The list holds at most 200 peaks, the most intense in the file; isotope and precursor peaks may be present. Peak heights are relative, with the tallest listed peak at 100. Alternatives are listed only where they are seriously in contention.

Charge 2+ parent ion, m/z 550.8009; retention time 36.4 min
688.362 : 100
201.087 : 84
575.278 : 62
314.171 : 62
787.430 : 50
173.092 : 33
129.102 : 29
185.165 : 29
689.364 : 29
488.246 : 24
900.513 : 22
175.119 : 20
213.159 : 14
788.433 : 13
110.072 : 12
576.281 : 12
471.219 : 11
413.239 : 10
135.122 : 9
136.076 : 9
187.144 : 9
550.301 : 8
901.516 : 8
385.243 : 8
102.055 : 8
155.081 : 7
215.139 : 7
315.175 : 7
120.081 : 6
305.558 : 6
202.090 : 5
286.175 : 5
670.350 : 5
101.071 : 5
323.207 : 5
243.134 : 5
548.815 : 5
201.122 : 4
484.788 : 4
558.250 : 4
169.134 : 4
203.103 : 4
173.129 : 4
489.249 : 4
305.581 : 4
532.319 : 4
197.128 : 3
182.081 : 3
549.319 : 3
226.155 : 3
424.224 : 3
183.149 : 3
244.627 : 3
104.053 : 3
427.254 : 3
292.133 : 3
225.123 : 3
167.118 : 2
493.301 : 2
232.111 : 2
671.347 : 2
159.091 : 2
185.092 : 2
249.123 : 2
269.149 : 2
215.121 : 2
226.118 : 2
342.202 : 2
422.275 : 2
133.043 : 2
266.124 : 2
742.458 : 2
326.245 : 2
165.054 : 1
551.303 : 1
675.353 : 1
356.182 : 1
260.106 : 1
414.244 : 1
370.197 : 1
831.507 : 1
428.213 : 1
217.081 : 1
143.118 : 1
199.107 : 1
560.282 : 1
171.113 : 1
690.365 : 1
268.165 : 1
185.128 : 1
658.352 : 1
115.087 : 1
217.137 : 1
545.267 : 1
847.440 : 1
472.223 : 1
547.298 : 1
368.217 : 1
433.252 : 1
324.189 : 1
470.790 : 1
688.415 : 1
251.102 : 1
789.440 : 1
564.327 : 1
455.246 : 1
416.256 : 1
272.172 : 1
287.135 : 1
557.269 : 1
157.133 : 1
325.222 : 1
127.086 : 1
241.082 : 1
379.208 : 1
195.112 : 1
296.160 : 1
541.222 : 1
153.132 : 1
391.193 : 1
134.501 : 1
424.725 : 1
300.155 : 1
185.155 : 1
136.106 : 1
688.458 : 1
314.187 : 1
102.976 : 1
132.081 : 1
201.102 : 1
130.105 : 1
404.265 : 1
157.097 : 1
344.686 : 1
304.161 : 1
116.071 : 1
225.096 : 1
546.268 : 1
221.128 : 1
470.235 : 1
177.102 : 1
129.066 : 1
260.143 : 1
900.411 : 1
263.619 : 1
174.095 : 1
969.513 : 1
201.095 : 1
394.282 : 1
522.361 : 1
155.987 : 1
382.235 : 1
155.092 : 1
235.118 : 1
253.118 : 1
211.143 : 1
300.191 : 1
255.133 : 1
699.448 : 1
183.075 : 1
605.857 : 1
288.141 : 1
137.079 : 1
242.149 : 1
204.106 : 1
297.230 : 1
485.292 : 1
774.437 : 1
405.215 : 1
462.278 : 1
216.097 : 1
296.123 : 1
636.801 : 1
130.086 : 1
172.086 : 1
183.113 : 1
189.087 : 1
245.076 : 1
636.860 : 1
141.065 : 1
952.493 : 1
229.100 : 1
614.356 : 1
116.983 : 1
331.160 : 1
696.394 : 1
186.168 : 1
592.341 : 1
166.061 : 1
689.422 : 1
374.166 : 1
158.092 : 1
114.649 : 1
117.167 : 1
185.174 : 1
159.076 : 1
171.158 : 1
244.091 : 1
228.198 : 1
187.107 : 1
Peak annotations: 175.119 is y1 +R | 304.161 is y2 +E | 391.193 is y3 +S | 488.246 is y4 +P | 575.278 is y5 +S | 688.362 is y6 +I | 344.686 is y6(2+) | 787.430 is y7 +V | 900.513 is y8 +L | 201.087 is b2 +AE | 314.171 is b3 +L | 413.239 is b4 +V | 158.092 is y1-NH3 | 287.135 is y2-NH3 | 374.166 is y3-NH3 | 470.235 is y4-H2O | 471.219 is y4-NH3 | 557.269 is y5-H2O | 558.250 is y5-NH3 | 670.350 is y6-H2O | 183.075 is b2-H2O | 296.160 is b3-H2O | 173.092 is a2 | 286.175 is a3 | 385.243 is a4 | 157.097 is SP-CO internal | 173.129 is IS-CO internal | 183.113 is IS-H2O internal | 185.092 is SP internal | 185.165 is LV-CO internal | 189.087 is SE-CO internal | 201.122 is IS internal | 213.159 is LV internal | 215.139 is EL-CO internal | 217.081 is SE internal | 225.123 is EL-H2O internal | 243.134 is EL internal | 300.191 is VIS internal | 324.189 is ELV-H2O internal | 326.245 is LVI internal | 342.202 is ELV internal | 102.055 is Imm-E | 174.095 is a2 13C | 186.168 is LV-CO internal 13C | 315.175 is b3 13C | 414.244 is b4 13C | 472.223 is y4-NH3 13C | 489.249 is y4 13C | 576.281 is y5 13C | 689.364 is y6 13C | 690.365 is y6 13C2 | 788.433 is y7 13C | 789.440 is y7 13C2 | 901.516 is y8 13C
Putative peptide: AELVISPSER (confidence 99%)
Theoretical neutral mass: 1099.5873 Da
Share of listed intensity explained: 70%
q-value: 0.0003
From protein: Titin (Ttn, A2ASS6)
Protein positions: 15239-15248
Protein's organism: Mus musculus
Measured neutral mass: 1099.587 Da
Peptide ends: one end was not made by the enzyme

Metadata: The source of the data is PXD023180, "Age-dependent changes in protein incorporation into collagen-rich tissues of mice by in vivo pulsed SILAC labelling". Sample species: Mus musculus. The sample: treatment: pulsed SILAC heavy lysine diet. The protein sample was treated with trypsin for digestion. The fragments were produced by HCD.